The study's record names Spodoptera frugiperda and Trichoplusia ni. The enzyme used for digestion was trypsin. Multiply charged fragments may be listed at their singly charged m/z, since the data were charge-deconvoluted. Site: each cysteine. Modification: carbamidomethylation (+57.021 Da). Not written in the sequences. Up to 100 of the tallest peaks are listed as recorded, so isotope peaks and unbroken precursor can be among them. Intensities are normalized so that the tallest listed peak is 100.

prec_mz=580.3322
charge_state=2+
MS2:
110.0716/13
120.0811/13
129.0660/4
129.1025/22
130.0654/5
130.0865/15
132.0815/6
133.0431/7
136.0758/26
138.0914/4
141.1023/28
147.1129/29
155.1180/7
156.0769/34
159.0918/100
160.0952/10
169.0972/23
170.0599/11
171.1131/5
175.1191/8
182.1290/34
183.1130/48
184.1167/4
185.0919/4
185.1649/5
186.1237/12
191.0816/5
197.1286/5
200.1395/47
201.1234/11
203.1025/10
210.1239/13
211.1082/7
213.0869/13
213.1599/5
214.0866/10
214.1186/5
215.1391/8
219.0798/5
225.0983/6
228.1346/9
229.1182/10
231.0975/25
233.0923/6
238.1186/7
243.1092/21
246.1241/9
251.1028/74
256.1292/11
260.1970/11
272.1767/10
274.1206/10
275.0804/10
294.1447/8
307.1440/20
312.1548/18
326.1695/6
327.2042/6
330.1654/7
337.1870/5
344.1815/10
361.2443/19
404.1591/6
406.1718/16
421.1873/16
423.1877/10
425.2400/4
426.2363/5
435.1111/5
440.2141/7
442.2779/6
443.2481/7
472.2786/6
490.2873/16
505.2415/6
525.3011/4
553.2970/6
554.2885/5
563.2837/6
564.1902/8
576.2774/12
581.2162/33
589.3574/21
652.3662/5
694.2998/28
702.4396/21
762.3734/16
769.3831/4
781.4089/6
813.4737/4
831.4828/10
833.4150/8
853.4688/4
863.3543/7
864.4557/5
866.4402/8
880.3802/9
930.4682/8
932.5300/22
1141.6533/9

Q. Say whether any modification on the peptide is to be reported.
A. None to report.

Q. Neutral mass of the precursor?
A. That works out to 1158.650 Da: (m/z − 1.00728) × 2.

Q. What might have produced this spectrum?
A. QVTEIVETLK
Estimated probability: 0.99

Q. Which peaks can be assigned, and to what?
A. 129.1025 = y1-H2O; 130.0865 = y1-NH3; 147.1129 = y1; 200.1395 = a2; 210.1239 = b2-H2O; 211.1082 = b2-NH3; 228.1346 = b2; 260.1970 = y2; 312.1548 = b3-NH3; 326.1695 = internal TEI-H2O; 330.1654 = internal VTE; 344.1815 = internal TEI; 361.2443 = y3; 440.2141 = b4-H2O; 443.2481 = internal VTEI; 472.2786 = y4-H2O; 490.2873 = y4; 553.2970 = b5-H2O; 589.3574 = y5; 652.3662 = b6-H2O; 702.4396 = y6; 781.4089 = b7-H2O; 813.4737 = y7-H2O; 831.4828 = y7; 932.5300 = y8

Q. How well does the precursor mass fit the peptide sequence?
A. The theoretical m/z is 580.3321, which gives an error of +0.2 ppm.

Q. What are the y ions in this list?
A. y1, y2, y3, y4, y5, y6, y7 and y8.